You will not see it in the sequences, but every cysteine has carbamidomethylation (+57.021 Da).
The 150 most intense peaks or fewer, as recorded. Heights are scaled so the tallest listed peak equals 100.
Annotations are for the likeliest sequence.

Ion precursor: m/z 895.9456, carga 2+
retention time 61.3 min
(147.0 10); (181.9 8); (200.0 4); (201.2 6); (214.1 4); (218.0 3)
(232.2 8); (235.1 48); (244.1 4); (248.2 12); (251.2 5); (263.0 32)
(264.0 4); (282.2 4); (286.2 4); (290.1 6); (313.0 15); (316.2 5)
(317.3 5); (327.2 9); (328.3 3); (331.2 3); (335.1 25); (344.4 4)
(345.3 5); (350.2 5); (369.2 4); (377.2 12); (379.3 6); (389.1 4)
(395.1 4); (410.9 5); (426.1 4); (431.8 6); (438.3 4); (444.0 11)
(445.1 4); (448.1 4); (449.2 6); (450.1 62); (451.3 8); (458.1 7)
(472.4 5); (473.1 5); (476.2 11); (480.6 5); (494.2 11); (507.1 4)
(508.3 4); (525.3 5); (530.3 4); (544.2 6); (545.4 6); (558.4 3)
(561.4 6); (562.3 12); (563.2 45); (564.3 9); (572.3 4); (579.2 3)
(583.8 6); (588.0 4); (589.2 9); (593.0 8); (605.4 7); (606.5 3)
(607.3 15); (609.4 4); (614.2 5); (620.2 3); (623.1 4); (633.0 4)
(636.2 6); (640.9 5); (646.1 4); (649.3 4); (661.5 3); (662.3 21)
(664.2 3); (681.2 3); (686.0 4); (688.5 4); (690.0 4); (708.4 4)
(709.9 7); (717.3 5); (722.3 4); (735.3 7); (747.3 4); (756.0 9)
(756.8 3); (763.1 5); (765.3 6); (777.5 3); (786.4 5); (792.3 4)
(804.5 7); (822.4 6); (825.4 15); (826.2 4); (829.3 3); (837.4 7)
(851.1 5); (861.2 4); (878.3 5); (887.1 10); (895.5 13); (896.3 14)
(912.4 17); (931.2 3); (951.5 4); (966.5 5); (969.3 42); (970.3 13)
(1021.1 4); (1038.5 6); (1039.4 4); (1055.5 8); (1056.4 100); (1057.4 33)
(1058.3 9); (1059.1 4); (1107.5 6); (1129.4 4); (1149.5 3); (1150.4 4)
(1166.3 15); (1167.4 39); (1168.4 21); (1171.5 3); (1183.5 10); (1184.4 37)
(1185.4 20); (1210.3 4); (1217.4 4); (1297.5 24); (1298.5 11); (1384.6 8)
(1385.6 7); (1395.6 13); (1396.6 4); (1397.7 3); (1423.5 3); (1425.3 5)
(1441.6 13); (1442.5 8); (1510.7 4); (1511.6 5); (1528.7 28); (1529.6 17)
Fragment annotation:
* 1056.4 = y(10)
* 450.1 = y(4)
* 235.1 = a(2)
* 563.2 = y(5)
* 969.3 = y(9)
* 1167.4 = y(11)-NH3
* 1184.4 = y(11)
* 1057.4 = y(10) M+1
* 263.0 = b(2)
* 1528.7 = y(15)
* 335.1 = y(3)
* 1297.5 = y(12)
* 1168.4 = y(11)-NH3 M+1
* 662.3 = y(6)
* 1185.4 = y(11) M+1
* 1529.6 = y(15) M+1
* 912.4 = y(8)
* 825.4 = y(7)
* 607.3 = b(6)
* 1441.6 = y(14)
* 970.3 = y(9) M+1
* 248.2 = y(2)
* 1298.5 = y(12) M+1
* 494.2 = b(5)
* 476.2 = b(5)-H2O
* 887.1 = p-H2O^2
* 147.0 = y(1)
* 589.2 = b(6)-H2O
* 756.0 = y(15)-H2O^2
* 564.3 = y(5) M+1
* 593.0 = y(11)^2
* 1442.5 = y(14) M+1
* 451.3 = y(4) M+1
* 1384.6 = y(13)
* 735.3 = b(7)
* 1385.6 = y(13) M+1
* 822.4 = b(8)
* 966.5 = b(10)
* 350.2 = b(3)
* 1511.6 = y(15)-NH3
* 717.3 = b(7)-H2O
* 389.1 = b(4)-H2O
* 951.5 = y(9)-H2O
* 826.2 = y(7) M+1
* 1510.7 = y(15)-H2O
* 1129.4 = b(11)
* 861.2 = b(9)-H2O
* 579.2 = a(6)
Peptide matches:
* VYSGSLQSGSYVLN[Deamidated]STK [high, 98%]
Monoisotopic mass: 1789.8734 Da
Share of listed intensity explained: 61%
Backbone bonds with an ion: 15 of 16
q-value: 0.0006
From protein: Elongation factor G (fusA, D6GR12)
Protein's organism: Filifactor alocis

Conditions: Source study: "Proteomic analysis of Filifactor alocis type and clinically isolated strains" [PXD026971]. In terms of species, the sample is from Filifactor alocis. The study compares the whole proteomes of a Filifactor alocis reference strain and nine clinical oral isolates by label-free quantification, in triplicate cultures per strain. Strains carrying the RTX toxin gene ftxA are compared with strains lacking it. Recorded for this sample: material: cells; medium: fastidious anaerobe agar; time: 3 days; extract: tryptic digest (PreOmics iST). The protease used was trypsin. Instrument and fragmentation method: Orbitrap Fusion, HCD. Expect fragment mass errors of up to 0.5 m/z.